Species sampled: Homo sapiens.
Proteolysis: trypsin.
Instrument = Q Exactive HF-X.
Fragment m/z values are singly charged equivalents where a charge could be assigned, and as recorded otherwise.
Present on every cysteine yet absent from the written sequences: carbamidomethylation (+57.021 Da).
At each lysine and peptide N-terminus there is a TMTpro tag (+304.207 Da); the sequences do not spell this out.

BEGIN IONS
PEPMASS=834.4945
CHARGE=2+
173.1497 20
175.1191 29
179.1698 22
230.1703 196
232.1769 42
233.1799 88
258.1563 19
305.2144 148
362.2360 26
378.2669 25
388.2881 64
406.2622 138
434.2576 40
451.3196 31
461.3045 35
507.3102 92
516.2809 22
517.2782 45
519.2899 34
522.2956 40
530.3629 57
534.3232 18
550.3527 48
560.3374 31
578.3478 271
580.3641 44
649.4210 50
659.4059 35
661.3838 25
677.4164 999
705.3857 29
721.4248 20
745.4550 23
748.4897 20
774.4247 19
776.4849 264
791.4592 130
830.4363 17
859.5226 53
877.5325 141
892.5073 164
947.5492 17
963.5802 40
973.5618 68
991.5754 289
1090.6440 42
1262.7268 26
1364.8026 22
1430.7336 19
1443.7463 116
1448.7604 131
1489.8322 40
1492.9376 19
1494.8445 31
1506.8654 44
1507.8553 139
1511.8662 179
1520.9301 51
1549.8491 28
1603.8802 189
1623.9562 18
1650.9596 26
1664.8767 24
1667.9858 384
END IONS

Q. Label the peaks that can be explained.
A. 580.3641 -> y2 +KE; 791.4592 -> y4 +NP; 892.5073 -> y5 +T; 1090.6440 -> y7 +VV; 1262.7268 -> y9 +TA; 406.2622 -> b1 +T; 507.3102 -> b2 +T; 578.3478 -> b3 +A; 677.4164 -> b4 +V; 776.4849 -> b5 +V; 877.5325 -> b6 +T; 991.5754 -> b7 +N; 1520.9301 -> b9 +PK; 560.3374 -> b3-18; 659.4059 -> b4-18; 859.5226 -> b6-18; 973.5618 -> b7-18; 378.2669 -> a1; 550.3527 -> a3; 649.4210 -> a4; 748.4897 -> a5; 963.5802 -> a7; 1492.9376 -> a9; 1667.9858 -> p; 530.3629 -> int PK; 745.4550 -> int TNPK; 305.2144 -> intact tag

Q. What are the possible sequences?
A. TTAVVTNPKE
Posterior probability: 0.99